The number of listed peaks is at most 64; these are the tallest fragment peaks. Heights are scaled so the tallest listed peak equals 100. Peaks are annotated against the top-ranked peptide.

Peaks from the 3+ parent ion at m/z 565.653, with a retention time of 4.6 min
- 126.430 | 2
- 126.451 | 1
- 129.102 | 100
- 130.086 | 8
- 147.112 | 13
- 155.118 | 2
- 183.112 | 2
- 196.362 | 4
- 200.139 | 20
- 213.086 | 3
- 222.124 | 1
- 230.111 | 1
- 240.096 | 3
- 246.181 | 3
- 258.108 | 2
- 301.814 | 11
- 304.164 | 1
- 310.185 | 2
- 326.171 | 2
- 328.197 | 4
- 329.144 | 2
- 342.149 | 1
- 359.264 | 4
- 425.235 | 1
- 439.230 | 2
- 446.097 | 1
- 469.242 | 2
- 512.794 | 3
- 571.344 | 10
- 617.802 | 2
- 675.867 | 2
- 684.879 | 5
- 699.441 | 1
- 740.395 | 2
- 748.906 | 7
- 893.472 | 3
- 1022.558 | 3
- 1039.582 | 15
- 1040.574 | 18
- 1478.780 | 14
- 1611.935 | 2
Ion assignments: y1-H2O (129.102), y1-NH3 (130.086), y1 (147.112), b2-NH3 (183.112), b2 (200.139), y2 (246.181), b3-H2O (310.185), internal-PDL (326.171), b3 (328.197), internal-QEA (329.144), y3 (359.264), b8-H2O++ (425.235), b4-H2O (439.230), internal-KPNE (469.242), y5 (571.344), y12-NH3++ (675.867), y6 (699.441), y9-NH3 (1022.558), y9 (1039.582), y13-NH3 (1478.780)
Peptide matches: {"AKQEAKPNEKPDLVK": "very high, 99%"}
Formula: C74H127N21O24
Calculated monoisotopic mass: 1693.9363 Da
Intensity explained: 74%
Backbone bonds with an ion: 8 of 14
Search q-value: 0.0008

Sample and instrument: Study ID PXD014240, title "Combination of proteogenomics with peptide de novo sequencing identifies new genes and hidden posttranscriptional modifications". Sample species: Sordaria macrospora. Sample details: strain: R19027 (wild type); genotype: wild type; genome: PRJNA391581; material: mycelium; time: 7 days; medium: BMM liquid medium; method: trypsin digestion, pH 8. For digestion, trypsin was used.